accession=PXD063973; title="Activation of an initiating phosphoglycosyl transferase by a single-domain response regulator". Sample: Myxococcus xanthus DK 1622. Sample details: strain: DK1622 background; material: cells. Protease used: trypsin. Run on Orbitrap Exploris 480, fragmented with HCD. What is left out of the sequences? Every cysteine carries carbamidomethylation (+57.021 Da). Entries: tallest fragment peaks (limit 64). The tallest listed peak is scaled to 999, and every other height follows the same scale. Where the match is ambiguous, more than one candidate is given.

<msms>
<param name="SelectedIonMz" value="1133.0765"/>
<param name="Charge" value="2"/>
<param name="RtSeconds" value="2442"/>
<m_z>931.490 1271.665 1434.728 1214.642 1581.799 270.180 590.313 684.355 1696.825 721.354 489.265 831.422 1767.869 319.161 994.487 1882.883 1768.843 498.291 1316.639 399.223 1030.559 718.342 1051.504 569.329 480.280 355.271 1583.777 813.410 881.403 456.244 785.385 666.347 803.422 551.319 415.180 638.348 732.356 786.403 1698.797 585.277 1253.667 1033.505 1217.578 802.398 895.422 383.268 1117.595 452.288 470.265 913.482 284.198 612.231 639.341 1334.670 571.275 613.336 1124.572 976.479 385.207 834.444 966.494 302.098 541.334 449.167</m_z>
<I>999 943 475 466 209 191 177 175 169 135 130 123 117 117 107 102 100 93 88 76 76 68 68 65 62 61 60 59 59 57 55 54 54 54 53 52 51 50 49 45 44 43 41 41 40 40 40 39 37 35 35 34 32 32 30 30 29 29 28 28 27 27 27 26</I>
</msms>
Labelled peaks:
319.161  y3 +GDK
489.265  y5 +GL
590.313  y6 +T
721.354  y7 +M
834.444  y8 +L
931.490  y9 +P
1030.559  y10 +V
1117.595  y11 +S
1214.642  y12 +P
1271.665  y13 +G
1434.728  y14 +Y
1581.799  y15 +F
1696.825  y16 +D
1767.869  y17 +A
1882.883  y18 +D
270.180  b3 +VGL
383.268  b4 +L
498.291  b5 +D
569.329  b6 +A
684.355  b7 +D
831.422  b8 +F
994.487  b9 +Y
1051.504  b10 +G
1334.670  b13 +PSV
913.482  y9-H2O
480.280  b5-H2O
551.319  b6-H2O
666.347  b7-H2O
813.410  b8-H2O
976.479  b9-H2O
1033.505  b10-H2O
1217.578  b12-H2O
1316.639  b13-H2O
355.271  a4
541.334  a6
966.494  a9
1124.572  p-NH3++
284.198  int. GLL
302.098  int. DAD
399.223  int. GLLD
415.180  int. LDAD
449.167  int. DADF
613.336  int. PLMTGL
Top hit: VGLLDADFYGPSVPLMTGLGDK
Confidence in the match: almost certain, 99%
Modified residues: none; Chemical formula: C103H161N23O32S; Calculated monoisotopic mass: 2264.1399 Da; Matched intensity: 85%; Bond coverage: 16 of 21; Species: Myxococcus xanthus; Observed mass: 2264.138 Da; Order taken from the database: V1-L3, G18-L19, G20-K22